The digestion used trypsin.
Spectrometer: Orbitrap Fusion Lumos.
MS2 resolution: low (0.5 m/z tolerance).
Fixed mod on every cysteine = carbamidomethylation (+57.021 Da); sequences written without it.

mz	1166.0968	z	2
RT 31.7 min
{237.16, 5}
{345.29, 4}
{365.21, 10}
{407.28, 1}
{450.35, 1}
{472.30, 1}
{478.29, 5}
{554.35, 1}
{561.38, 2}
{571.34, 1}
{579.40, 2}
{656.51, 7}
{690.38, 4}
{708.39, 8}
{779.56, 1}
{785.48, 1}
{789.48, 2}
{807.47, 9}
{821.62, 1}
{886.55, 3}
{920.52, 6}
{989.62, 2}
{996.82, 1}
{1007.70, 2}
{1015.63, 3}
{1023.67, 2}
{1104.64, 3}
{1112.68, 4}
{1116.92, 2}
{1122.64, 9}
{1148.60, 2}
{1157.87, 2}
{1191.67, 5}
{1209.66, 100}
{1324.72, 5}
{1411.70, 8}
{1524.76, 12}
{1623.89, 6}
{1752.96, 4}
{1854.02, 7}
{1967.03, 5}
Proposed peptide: VHQITEVLSDPPETEPVDVAR [99%]
Mods: none
Elemental formula: C101H163N27O36
Calculated monoisotopic mass: 2330.1754 Da
Precursor mass error: +1.6 ppm
Bonds covered: 15 of 20
Measured neutral mass: 2330.179 Da
Stretches of unproven order: V1-H2, P16-D18, V19-R21
Annotated peaks:
{237.16, 5} [b2]
{345.29, 4} [y3]
{365.21, 10} [b3]
{407.28, 1} [none]
{450.35, 1} [a4]
{472.30, 1} [none]
{478.29, 5} [b4]
{554.35, 1} [none]
{561.38, 2} [b5-18]
{571.34, 1} [none]
{579.40, 2} [b5]
{656.51, 7} [y6]
{690.38, 4} [b6-18]
{708.39, 8} [b6]
{779.56, 1} [none]
{785.48, 1} [y7]
{789.48, 2} [b7-18]
{807.47, 9} [b7]
{821.62, 1} [none]
{886.55, 3} [y8]
{920.52, 6} [b8]
{989.62, 2} [b9-18]
{996.82, 1} [none]
{1007.70, 2} [b9]
{1015.63, 3} [y9]
{1023.67, 2} [none]
{1104.64, 3} [b10-18]
{1112.68, 4} [y10]
{1116.92, 2} [none]
{1122.64, 9} [b10]
{1148.60, 2} [none]
{1157.87, 2} [none]
{1191.67, 5} [none]
{1209.66, 100} [y11]
{1324.72, 5} [y12]
{1411.70, 8} [y13]
{1524.76, 12} [y14]
{1623.89, 6} [y15]
{1752.96, 4} [y16]
{1854.02, 7} [none]
{1967.03, 5} [y18]